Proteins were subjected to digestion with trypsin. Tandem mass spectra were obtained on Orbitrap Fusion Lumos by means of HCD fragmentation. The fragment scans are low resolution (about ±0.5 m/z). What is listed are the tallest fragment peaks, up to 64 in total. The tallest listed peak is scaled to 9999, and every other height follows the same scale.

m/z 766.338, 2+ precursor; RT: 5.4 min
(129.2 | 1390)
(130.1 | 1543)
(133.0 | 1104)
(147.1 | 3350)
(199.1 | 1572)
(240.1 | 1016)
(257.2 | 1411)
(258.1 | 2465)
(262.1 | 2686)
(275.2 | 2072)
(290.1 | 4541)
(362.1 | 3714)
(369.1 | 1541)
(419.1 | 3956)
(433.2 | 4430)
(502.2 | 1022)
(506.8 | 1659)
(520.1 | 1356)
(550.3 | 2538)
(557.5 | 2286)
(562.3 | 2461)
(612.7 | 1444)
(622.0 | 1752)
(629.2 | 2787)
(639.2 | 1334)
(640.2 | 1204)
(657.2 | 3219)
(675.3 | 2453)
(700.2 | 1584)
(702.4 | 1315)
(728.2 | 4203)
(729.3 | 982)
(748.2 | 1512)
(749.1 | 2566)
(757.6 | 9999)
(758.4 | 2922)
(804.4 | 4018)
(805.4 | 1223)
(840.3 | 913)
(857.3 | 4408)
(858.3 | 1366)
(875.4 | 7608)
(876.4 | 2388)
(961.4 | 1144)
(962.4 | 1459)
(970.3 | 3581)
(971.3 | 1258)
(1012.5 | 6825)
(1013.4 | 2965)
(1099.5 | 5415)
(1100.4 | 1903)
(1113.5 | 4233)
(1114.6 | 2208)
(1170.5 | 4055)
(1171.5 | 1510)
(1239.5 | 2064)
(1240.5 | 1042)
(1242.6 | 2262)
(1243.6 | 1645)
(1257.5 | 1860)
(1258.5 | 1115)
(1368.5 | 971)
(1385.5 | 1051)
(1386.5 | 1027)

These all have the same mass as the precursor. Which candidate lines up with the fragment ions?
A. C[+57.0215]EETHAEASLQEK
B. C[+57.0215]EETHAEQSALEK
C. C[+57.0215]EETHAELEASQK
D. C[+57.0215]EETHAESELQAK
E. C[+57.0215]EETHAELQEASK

C[+57.0215]EETHAELEASQK (C). For the b and y ions, the match counts are 18 for A, 18 for B, 27 for C, 17 for D and 19 for E.

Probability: 0.99
Explained peaks:
130.1 → y1-NH3
133.0 → a1
147.1 → y1
257.2 → y2-H2O
258.1 → y2-NH3
262.1 → a2
275.2 → y2
290.1 → b2
362.1 → y3
419.1 → b3
433.2 → y4
502.2 → b4-H2O
506.8 → y9++
520.1 → b4
550.3 → b9++
557.5 → y10++
562.3 → y5
622.0 → y11++
629.2 → a5
639.2 → b5-H2O
657.2 → b5
675.3 → y6
728.2 → b6
729.3 → b6 13C
757.6 → prec-H2O++
804.4 → y7
805.4 → y7 13C
857.3 → b7
858.3 → b7 13C
875.4 → y8
876.4 → y8 13C
970.3 → b8
971.3 → b8 13C
1012.5 → y9
1013.4 → y9 13C
1099.5 → b9
1100.4 → b9 13C
1113.5 → y10
1114.6 → y10 13C
1170.5 → b10
1171.5 → b10 13C
1239.5 → b11-H2O
1240.5 → b11-H2O 13C
1242.6 → y11
1243.6 → y11 13C
1257.5 → b11
1258.5 → b11 13C
1368.5 → b12-NH3
1385.5 → b12
1386.5 → b12 13C